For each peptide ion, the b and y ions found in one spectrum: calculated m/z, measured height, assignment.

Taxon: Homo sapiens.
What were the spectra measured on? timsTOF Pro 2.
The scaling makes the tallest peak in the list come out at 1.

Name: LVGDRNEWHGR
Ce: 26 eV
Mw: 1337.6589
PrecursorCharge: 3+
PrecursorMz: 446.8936
data:
  369.199: 0.71  # y3
  477.736: 0.58  # y7 2+
  535.250: 0.39  # y8 2+
  555.279: 0.57  # y4
  563.760: 1.00  # y9 2+
  613.295: 0.50  # y10 2+
  684.321: 0.11  # y5
  798.364: 0.71  # y6

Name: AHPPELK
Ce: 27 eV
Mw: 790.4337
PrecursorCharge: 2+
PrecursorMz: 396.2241
data:
  260.197: 1.00  # y2
  389.239: 0.38  # y3
  486.292: 0.87  # y4
  532.251: 0.37  # b5
  583.345: 0.39  # y5

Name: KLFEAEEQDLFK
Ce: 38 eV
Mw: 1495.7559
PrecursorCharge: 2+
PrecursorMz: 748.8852
data:
  242.186: 0.39  # b2
  294.181: 0.87  # y2
  389.255: 0.73  # b3
  407.265: 0.67  # y3
  518.297: 0.79  # b4
  522.292: 0.99  # y4
  589.334: 0.33  # b5
  650.351: 0.49  # y5
  718.377: 0.85  # b6
  779.393: 0.96  # y6
  847.420: 0.52  # b7
  908.436: 0.60  # y7
  975.478: 0.58  # b8
  979.473: 0.85  # y8
  1090.505: 1.00  # b9
  1108.516: 0.82  # y9
  1203.589: 0.29  # b10
  1255.584: 0.84  # y10
  1350.658: 0.86  # b11
  1368.668: 0.31  # y11

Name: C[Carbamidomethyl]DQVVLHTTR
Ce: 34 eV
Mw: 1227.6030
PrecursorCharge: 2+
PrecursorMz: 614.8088
data:
  377.214: 0.60  # y3
  404.123: 0.75  # b3
  503.192: 0.52  # b4
  514.273: 0.84  # y4
  602.260: 0.51  # b5
  627.357: 0.44  # y5
  726.426: 1.00  # y6
  825.494: 0.70  # y7
  953.553: 0.35  # y8

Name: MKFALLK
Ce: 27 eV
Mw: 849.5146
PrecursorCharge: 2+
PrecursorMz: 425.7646
data:
  260.197: 0.14  # y2
  373.281: 0.08  # y3
  444.318: 0.42  # y4
  478.248: 0.43  # b4
  591.332: 0.07  # b5
  591.386: 1.00  # y5

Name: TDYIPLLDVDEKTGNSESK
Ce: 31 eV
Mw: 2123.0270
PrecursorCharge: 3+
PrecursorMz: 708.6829
data:
  217.082: 0.09  # b2
  380.145: 0.84  # b3
  450.219: 0.17  # y4
  490.238: 0.23  # y9 2+
  493.229: 0.48  # b4
  547.752: 0.29  # y10 2+
  597.286: 0.37  # y11 2+
  621.284: 0.23  # y6
  654.799: 0.11  # y12 2+
  703.366: 0.14  # b6
  711.341: 0.20  # y13 2+
  722.332: 0.31  # y7
  767.883: 0.14  # y14 2+
  816.410: 1.00  # y15 2+
  850.427: 0.06  # y8
  872.952: 0.24  # y16 2+
  954.483: 0.27  # y17 2+
  979.469: 0.34  # y9
  1011.997: 0.39  # y18 2+
  1094.496: 0.23  # y10
  1193.564: 0.21  # y11
  1308.591: 0.28  # y12
  1421.675: 0.22  # y13